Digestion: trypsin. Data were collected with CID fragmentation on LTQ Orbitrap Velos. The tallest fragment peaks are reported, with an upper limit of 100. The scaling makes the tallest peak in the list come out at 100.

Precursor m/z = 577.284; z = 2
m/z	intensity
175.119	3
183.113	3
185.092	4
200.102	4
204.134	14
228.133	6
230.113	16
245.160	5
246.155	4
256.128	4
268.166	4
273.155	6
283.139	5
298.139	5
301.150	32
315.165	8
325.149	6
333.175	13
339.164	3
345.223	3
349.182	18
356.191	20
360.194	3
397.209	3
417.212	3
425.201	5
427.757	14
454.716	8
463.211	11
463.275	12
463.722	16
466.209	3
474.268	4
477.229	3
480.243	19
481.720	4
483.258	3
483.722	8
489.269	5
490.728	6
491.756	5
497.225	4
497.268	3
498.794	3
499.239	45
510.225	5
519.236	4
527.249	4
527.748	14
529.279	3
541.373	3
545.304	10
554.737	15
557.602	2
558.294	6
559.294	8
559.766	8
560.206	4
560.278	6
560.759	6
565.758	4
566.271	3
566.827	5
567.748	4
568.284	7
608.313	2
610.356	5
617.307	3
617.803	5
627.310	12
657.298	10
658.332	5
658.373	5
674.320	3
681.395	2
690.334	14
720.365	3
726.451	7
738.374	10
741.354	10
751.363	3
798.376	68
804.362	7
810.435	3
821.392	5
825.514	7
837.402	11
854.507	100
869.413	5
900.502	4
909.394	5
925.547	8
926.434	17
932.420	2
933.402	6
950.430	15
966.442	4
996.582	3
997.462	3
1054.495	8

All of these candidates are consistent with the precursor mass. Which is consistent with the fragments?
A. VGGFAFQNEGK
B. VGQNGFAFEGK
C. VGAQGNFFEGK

It is C, VGAQGNFFEGK.

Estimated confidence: 99%
Peaks accounted for: 204.134 y2, 333.175 y3, 480.243 y4, 627.310 y5, 741.354 y6, 798.376 y7, 926.434 y8, 463.722 y8^2, 997.462 y9, 499.239 y9^2, 1054.495 y10, 527.748 y10^2, 228.133 b3, 356.191 b4, 674.320 b7, 821.392 b8, 950.430 b9, 315.165 y3-H2O, 454.716 y8-H2O^2, 490.728 y9-NH3^2, 519.236 y10-NH3^2, 339.164 b4-NH3, 510.225 b6-NH3, 657.298 b7-NH3, 804.362 b8-NH3, 932.420 b9-H2O, 933.402 b9-NH3, 568.284 precursor-H2O^2, 200.102 int(AQ), 466.209 int(GNFF)